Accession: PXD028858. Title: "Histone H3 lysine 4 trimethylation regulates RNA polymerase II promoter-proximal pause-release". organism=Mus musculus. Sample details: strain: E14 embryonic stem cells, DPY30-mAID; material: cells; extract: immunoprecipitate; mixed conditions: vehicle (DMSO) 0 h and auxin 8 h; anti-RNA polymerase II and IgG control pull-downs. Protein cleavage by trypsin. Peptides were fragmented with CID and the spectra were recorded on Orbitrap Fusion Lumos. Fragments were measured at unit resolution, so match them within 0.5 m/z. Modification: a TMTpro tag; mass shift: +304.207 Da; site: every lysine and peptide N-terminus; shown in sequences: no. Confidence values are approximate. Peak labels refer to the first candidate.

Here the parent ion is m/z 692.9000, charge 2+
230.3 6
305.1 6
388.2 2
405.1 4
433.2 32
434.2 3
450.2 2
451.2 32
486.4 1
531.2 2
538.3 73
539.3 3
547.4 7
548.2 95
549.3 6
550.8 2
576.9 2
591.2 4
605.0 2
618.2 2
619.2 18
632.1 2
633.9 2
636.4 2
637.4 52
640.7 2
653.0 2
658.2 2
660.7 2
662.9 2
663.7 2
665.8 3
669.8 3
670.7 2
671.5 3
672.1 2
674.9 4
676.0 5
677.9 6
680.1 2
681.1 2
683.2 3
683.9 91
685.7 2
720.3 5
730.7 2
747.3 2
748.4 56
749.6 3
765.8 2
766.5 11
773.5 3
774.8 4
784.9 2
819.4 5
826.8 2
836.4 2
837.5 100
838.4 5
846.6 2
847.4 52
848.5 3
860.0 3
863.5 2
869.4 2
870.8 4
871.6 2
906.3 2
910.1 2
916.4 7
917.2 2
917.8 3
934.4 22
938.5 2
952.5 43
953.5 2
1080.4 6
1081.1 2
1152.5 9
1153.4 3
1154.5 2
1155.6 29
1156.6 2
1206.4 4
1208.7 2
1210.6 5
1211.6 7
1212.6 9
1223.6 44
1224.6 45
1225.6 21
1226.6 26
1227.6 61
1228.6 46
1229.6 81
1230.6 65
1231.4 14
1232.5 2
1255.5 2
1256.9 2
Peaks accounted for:
b(1) 433.2
y(1) 451.2
y(2) 538.3
y(2) isotope 539.3
b(2) 548.2
b(2) isotope 549.3
b(3) 619.2
y(3) 637.4
precursor-H2O²⁺ 683.9
a(4) 720.3
b(4) 748.4
y(4) 766.5
y(5) 837.5
y(5) isotope 838.4
b(5) 847.4
b(5) isotope 848.5
b(6)-H2O 916.4
b(6) 934.4
y(6) 952.5
y(6) isotope 953.5
Call: QDAEVSK
Match probability: 99%
Mods: only the fixed ones
Molecular formula: C47[13C]14H103N11[15N]4O20
Calculated mass: 1383.7855 Da
Precursor mass error: -0.0 ppm
Share of listed intensity explained: 53%
Backbone bonds with an ion: 6 of 6
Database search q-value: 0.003
Protein: Stress-70 protein, mitochondrial (Hspa9, P38647)
Position in protein: 371-377
Specificity: one end was not made by the enzyme